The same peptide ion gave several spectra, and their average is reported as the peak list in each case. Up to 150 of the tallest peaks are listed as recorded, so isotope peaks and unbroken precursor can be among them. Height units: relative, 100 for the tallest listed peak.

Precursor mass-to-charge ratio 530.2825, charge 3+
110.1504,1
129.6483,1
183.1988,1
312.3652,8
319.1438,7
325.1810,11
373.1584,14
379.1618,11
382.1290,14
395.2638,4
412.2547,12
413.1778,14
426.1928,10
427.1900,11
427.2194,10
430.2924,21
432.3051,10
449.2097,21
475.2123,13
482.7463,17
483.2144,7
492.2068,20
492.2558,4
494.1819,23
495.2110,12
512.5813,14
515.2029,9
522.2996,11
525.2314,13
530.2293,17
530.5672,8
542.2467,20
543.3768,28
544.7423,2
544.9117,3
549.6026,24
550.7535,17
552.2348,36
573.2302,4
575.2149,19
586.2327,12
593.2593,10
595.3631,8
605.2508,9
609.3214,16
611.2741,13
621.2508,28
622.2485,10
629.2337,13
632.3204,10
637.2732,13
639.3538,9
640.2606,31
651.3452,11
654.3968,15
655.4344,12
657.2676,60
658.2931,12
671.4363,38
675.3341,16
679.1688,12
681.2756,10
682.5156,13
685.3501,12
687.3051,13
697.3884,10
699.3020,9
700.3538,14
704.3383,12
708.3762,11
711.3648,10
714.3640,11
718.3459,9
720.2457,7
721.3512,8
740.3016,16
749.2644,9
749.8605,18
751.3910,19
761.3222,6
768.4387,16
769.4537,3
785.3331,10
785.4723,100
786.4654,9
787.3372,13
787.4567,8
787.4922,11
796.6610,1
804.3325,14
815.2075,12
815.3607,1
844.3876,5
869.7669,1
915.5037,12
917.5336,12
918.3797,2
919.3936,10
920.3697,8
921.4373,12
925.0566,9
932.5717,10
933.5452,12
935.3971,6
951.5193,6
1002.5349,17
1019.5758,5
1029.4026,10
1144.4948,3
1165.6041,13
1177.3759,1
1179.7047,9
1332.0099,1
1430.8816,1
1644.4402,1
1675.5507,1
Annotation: 430.2924 [y4], 543.3768 [y5 +L], 671.4363 [y6 +Q], 785.4723 [y7 +N], 932.5717 [y8 +F], 1019.5758 [y9 +S], 675.3341 [y13++], 426.1928 [b5], 483.2144 [b6 +G], 657.2676 [b8 +SS], 804.3325 [b9 +F], 918.3797 [b10 +N], 654.3968 [y6-NH3], 768.4387 [y7-NH3], 915.5037 [y8-NH3], 1002.5349 [y9-NH3], 552.2348 [b7-H2O], 1029.4026 [b11-NH3], 412.2547 [int(QLLG)], 769.4537 [y7-NH3 M+1], 786.4654 [y7 M+1], 787.4567 [y7 M+2]
ID: APAADGSSFNQLLGIK (high)
Modifications: none; Theoretical neutral mass: 1587.8257 Da; Matched intensity: 31%

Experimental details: Species: Zea mays. Dissociation method: CID.